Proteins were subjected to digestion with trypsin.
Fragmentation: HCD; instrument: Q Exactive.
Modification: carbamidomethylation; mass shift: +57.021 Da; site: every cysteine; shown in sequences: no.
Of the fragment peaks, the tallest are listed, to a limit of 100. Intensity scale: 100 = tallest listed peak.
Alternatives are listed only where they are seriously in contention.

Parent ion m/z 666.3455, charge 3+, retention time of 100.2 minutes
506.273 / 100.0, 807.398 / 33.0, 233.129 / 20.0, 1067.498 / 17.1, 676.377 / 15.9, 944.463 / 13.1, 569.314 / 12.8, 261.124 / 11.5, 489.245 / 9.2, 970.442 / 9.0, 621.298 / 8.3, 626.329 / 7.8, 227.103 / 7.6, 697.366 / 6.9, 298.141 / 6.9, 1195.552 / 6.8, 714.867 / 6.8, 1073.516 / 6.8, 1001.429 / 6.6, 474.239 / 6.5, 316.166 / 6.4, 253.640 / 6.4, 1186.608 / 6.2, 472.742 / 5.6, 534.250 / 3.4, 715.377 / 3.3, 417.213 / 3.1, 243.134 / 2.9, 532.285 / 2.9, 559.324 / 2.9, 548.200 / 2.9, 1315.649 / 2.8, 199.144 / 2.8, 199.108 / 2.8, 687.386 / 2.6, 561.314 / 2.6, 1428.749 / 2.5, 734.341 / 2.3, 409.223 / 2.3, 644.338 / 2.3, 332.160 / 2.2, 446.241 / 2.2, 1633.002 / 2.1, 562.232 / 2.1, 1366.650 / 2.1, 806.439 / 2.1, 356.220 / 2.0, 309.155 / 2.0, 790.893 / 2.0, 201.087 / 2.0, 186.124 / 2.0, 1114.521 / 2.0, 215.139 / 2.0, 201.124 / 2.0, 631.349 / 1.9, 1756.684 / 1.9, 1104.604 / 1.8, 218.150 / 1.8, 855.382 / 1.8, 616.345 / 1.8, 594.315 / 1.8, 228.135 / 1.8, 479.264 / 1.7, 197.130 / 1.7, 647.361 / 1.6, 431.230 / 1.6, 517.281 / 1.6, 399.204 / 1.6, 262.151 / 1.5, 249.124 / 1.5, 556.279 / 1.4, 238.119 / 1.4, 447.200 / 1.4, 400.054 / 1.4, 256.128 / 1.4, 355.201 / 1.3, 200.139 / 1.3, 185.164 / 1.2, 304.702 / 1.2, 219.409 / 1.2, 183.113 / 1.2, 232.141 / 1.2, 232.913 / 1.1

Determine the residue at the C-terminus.
Arginine (R).

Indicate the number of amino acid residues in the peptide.
Residues: 18.

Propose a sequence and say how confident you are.
- TGPEAILELEHMGLPFSR, 99%

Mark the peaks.
y_2 +SR 262.151 | y_3 +F 409.223 | y_4 +P 506.273 | y_4 2+ 253.640 | y_6 +GL 676.377 | y_8 +HM 944.463 | y_8 2+ 472.742 | y_9 +E 1073.516 | y_10 +L 1186.608 | y_11 +E 1315.649 | y_12 +L 1428.749 | y_12 2+ 714.867 | b_3 +TGP 256.128 | y_4-NH3 489.245 | b_3-H2O 238.119 | a_3 228.135 | int. PE-CO 199.108 | int. EA 201.087 | int. LE-CO 215.139 | int. PE 227.103 | int. LE 243.134 | int. PEA 298.141 | int. PFS 332.160 | int. ILE 356.220 | int. MGLP 399.204

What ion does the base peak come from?
You are looking at y_4 at m/z 506.273, which corresponds to the last 4 residues (PFSR), charge 1+.

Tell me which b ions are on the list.
b3.

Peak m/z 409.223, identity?
Ion: y_3. m/z: 409.223. Corresponds to the last 3 residues (FSR), charge 1+.

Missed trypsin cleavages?
Zero missed sites.